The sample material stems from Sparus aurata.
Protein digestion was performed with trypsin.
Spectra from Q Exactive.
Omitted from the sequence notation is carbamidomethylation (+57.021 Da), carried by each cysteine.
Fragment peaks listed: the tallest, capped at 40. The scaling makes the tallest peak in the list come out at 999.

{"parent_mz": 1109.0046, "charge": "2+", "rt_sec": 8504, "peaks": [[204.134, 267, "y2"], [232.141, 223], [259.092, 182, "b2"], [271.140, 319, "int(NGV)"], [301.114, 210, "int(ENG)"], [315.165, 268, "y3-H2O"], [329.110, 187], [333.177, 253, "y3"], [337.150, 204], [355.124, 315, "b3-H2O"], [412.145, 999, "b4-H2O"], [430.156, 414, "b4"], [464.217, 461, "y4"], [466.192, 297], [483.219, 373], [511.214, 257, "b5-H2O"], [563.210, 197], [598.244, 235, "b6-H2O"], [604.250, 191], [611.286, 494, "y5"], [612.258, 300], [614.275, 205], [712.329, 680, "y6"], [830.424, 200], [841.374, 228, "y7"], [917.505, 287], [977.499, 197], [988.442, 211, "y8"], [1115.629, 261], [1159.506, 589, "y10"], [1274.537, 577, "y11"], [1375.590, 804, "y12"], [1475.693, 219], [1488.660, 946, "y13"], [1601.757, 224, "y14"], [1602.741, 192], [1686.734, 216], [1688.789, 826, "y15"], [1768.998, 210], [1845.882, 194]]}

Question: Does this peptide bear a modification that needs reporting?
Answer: No, none to report.

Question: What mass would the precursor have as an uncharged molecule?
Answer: In daltons, 2215.995, from (m/z − 1.00728) × 2.

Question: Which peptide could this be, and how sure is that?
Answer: EENGVSILTDGNFETFMEGK
How sure: high

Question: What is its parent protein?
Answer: Protein disulfide-isomerase A4 (PDIA4, A0A671WKI0), residues 55 to 74.

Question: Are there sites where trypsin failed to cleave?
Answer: Missed sites: 0.

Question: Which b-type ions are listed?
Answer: b2 and b4.